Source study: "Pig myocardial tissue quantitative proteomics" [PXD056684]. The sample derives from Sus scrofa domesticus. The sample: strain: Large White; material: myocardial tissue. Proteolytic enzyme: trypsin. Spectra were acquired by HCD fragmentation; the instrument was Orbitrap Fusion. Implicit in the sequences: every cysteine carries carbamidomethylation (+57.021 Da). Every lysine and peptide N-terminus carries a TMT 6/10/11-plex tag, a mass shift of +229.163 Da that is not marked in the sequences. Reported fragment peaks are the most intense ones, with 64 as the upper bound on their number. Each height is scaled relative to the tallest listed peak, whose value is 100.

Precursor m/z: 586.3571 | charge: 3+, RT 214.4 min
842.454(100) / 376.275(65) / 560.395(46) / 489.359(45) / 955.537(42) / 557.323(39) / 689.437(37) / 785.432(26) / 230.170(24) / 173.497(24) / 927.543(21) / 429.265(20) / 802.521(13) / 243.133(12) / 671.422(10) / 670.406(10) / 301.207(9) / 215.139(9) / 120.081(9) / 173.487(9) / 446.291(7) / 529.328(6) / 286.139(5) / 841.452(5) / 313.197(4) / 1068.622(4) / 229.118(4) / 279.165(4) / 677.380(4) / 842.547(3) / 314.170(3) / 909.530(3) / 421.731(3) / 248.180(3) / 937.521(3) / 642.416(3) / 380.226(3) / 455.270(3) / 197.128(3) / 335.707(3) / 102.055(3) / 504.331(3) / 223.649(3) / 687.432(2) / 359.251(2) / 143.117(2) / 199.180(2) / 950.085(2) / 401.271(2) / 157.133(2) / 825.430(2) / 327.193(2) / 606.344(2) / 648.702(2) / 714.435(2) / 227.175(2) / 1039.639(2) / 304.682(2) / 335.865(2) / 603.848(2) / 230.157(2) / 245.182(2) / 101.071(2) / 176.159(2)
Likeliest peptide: AQQLDGLLEALK
Chance of being right: 99%
Elemental formula: C73[13C]8H139N17[15N]2O23; Calculated mass: 1756.0500 Da; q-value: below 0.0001
Assignments: immonium Q = 101.071, immonium E = 102.055, LL-CO internal = 199.180, LE-CO internal = 215.139, LL internal = 227.175, LD internal = 229.118, tag ion = 230.170, LE internal = 243.133, y2++ = 245.182, LDG internal = 286.139, b1 = 301.207, LEA internal = 314.170, y1-NH3 = 359.251, y1 = 376.275, a2 = 401.271, b2 = 429.265, y2 = 489.359, a3 = 529.328, b3 = 557.323, y3 = 560.395, a4 = 642.416, b4 = 670.406, y4-H2O = 671.422, y4 = 689.437, b5 = 785.432, y5 = 802.521, b6-NH3 = 825.430, b6 = 842.454, a7 = 927.543, b7-H2O = 937.521, b7 = 955.537, b8 = 1068.622